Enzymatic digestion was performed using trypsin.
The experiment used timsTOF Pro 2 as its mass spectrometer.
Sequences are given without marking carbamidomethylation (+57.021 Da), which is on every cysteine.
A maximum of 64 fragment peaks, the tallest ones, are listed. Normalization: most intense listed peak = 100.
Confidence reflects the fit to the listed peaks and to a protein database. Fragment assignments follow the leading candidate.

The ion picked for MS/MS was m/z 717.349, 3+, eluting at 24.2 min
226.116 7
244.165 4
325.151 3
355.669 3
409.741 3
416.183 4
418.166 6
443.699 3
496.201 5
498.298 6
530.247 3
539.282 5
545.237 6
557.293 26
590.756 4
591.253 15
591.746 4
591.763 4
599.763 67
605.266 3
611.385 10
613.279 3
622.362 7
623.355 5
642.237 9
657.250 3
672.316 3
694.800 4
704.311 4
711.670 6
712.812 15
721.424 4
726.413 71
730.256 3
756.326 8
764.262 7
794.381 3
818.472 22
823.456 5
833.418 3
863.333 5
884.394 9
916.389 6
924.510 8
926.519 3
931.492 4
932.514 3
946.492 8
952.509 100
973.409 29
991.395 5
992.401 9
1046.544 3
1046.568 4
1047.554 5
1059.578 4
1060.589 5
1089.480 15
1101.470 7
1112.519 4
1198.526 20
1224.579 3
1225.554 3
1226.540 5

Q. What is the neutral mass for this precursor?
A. Taking the proton mass 1.00728 off the m/z and then multiplying by 3 gives 2149.025 Da.

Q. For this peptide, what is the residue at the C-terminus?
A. Lysine, K.

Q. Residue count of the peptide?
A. It contains 19 residues.

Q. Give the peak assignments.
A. 244.165 y2+ +PK; 557.293 y5+ +PDT; 672.316 y6+ +D; 916.389 y8+ +DE; 973.409 y9+ +G; 1101.470 y10+ +Q; 1198.526 y11+ +P; 599.763 y11++; 712.812 y13++ +PE; 498.298 b4+; 611.385 b5+ +L; 726.413 b6+ +D; 952.509 b8+ +PE; 539.282 y5-H2O+; 590.756 y11-H2O++; 591.253 y11-NH3++; 924.510 a8+; 711.670 precursor-NH3+++; 642.237 int. PQGDED

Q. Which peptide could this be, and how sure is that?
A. RLLDLDPEPQGDEDPDTPK [99%]

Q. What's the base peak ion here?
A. m/z 952.509 corresponds to b8+, i.e. the first 8 residues (RLLDLDPE), charge 1+.